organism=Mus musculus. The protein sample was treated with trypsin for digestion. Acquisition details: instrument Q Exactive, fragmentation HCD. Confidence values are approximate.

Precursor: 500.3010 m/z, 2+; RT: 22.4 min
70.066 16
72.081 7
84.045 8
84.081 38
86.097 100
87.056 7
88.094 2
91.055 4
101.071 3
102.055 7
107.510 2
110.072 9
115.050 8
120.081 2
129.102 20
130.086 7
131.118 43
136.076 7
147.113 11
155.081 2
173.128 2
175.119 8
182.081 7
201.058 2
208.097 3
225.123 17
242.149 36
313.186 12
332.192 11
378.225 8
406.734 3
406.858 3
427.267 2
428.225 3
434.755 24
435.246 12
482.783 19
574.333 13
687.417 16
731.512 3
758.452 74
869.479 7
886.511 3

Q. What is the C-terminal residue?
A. Lysine [K].

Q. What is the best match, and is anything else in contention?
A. LQALK[+114.0429]NAK
Assignment confidence: 99%
Other possibilities: none close

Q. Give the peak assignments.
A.
ion	m/z
y1+	147.113
y3+	332.192
y4+	574.333
y5+	687.417
y6+	758.452
y7+	886.511
b2+	242.149
b3+	313.186
y1-H2O+	129.102
y1-NH3+	130.086
y7-NH3+	869.479
y7-NH3++	435.246
b2-NH3+	225.123
int. ALK[+114.0429]	427.267
int. K[+114.0429]NA	428.225
Q-NH3 immonium	84.045
K-NH3 immonium	84.081
L/I immonium	86.097
N immonium	87.056
Q immonium	101.071

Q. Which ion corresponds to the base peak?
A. m/z 86.097 represents L/I immonium, namely the immonium ion of leucine or isoleucine.

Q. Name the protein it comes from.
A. CAAX prenyl protease 1 homolog (Zmpste24, Q80W54), residues 466 to 473.

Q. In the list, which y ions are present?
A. y1, y3, y4, y5, y6 and y7.

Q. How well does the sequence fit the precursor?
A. m/z calculated: 500.3009. Resulting error: +0.2 ppm.